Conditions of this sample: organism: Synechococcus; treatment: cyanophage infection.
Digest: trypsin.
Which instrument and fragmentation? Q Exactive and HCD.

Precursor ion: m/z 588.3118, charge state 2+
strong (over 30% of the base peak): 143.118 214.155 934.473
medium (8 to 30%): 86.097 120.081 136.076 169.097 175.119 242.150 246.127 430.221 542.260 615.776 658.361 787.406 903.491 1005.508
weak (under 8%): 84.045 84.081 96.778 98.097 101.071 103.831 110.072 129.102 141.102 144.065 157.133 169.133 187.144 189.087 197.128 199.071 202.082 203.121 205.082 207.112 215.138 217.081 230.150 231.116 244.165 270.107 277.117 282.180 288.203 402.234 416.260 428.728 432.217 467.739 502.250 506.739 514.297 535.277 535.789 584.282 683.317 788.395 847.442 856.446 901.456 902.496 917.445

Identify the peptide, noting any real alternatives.
(cam)-LAFENQQLR
Estimated probability: 0.85
Lower-ranked matches: none of these, 0.15

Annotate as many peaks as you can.
175.119 (y1+); 288.203 (y2+); 416.260 (y3+); 658.361 (y5+); 787.406 (y6+); 934.473 (y7+); 467.739 (y7++); 1005.508 (y8+); 242.150 (b2+); 917.445 (y7-NH3+); 143.118 (a1+); 214.155 (a2+); 277.117 (int. FE); 84.045 (immonium E-H2O); 86.097 (immonium L/I); 101.071 (immonium Q); 120.081 (immonium F)

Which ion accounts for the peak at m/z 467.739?
mz=467.739; ion=y7++; description=the last 7 residues (FENQQLR), charge 2+

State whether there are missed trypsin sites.
No missed cleavages.

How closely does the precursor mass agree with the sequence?
The m/z should be 588.3120 in theory, so the error is -0.4 ppm.

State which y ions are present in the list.
y1, y2, y3, y5, y6, y7 and y8.